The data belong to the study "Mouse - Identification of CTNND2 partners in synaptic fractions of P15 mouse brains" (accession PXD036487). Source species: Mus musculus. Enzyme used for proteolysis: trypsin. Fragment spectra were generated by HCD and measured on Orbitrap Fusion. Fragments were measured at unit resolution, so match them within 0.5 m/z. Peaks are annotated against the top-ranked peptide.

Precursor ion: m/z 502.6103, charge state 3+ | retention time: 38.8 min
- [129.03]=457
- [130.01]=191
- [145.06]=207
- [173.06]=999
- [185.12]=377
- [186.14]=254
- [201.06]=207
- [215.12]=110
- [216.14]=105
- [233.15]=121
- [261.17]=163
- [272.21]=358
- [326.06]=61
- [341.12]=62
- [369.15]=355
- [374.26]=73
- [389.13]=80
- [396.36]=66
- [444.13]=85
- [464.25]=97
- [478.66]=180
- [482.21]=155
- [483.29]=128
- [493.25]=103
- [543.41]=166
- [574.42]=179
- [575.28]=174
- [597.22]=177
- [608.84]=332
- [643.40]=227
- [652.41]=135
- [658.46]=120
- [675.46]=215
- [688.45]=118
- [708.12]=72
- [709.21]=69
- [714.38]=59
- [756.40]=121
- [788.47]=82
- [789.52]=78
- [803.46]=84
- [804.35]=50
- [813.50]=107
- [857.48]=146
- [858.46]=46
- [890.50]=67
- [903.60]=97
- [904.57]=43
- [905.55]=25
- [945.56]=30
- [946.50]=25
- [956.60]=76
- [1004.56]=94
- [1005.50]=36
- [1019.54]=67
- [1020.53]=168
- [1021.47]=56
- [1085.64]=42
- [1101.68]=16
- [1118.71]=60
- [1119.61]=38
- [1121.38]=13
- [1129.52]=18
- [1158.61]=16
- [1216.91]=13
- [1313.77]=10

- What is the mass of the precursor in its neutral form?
  Mass (neutral) 1504.809 Da, computed as (m/z − 1.00728) × 3.

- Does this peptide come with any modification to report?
  No modification to report.

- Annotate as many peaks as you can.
  - b2 +EA, 201.06
- b10++, 482.21
- b11 +G, 1019.54
- b12++ +K, 574.42
- y1-H2O, 129.03
- y3-H2O, 341.12
- b10-NH3, 945.56
- a2, 173.06

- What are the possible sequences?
  EAGSSKSTVDGKLVK
Assignment confidence: probable